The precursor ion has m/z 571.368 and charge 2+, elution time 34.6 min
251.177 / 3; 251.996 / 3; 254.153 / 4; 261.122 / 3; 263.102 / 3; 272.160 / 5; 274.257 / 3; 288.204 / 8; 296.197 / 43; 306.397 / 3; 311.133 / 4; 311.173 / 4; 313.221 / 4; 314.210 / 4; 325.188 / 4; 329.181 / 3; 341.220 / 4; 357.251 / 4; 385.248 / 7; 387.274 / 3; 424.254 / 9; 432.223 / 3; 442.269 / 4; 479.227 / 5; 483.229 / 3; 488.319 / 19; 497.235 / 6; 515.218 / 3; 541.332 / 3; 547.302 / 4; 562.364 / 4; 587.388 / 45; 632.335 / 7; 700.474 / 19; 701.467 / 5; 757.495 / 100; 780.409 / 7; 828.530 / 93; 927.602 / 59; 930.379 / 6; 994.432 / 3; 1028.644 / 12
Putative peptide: LTVAGIVTVLR
Estimated confidence: very strong
Share of listed intensity explained: 84%
Cleavages seen: 9 of 10
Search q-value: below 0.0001
Source protein: DNA polymerase III subunit alpha (dnaE, Q1D042)
Precursor neutral mass: 1140.721 Da
Residues whose order the peaks leave open: L10-R11
What each peak is:
251.177 / 3 "unassigned"; 251.996 / 3 "unassigned"; 254.153 / 4 "int. TVA-H2O"; 261.122 / 3 "unassigned"; 263.102 / 3 "unassigned"; 272.160 / 5 "int. TVA"; 274.257 / 3 "unassigned"; 288.204 / 8 "y2+"; 296.197 / 43 "b3-H2O+"; 306.397 / 3 "unassigned"; 311.133 / 4 "unassigned"; 311.173 / 4 "unassigned"; 313.221 / 4 "unassigned"; 314.210 / 4 "b3+"; 325.188 / 4 "unassigned"; 329.181 / 3 "int. TVAG"; 341.220 / 4 "int. VAGI"; 357.251 / 4 "a4+"; 385.248 / 7 "b4+"; 387.274 / 3 "y3+"; 424.254 / 9 "b5-H2O+"; 432.223 / 3 "unassigned"; 442.269 / 4 "b5+"; 479.227 / 5 "unassigned"; 483.229 / 3 "unassigned"; 488.319 / 19 "y4+"; 497.235 / 6 "unassigned"; 515.218 / 3 "unassigned"; 541.332 / 3 "unassigned"; 547.302 / 4 "unassigned"; 562.364 / 4 "precursor-H2O++"; 587.388 / 45 "y5+"; 632.335 / 7 "unassigned"; 700.474 / 19 "y6+"; 701.467 / 5 "unassigned"; 757.495 / 100 "y7+"; 780.409 / 7 "unassigned"; 828.530 / 93 "y8+"; 927.602 / 59 "y9+"; 930.379 / 6 "unassigned"; 994.432 / 3 "unassigned"; 1028.644 / 12 "y10+"

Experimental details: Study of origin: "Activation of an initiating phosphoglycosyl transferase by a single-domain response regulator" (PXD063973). Source species: Myxococcus xanthus DK 1622. The sample: strain: DK1622 background; material: cells. Protein cleavage by trypsin. The instrument in this experiment was Orbitrap Exploris 480; ions were fragmented by HCD.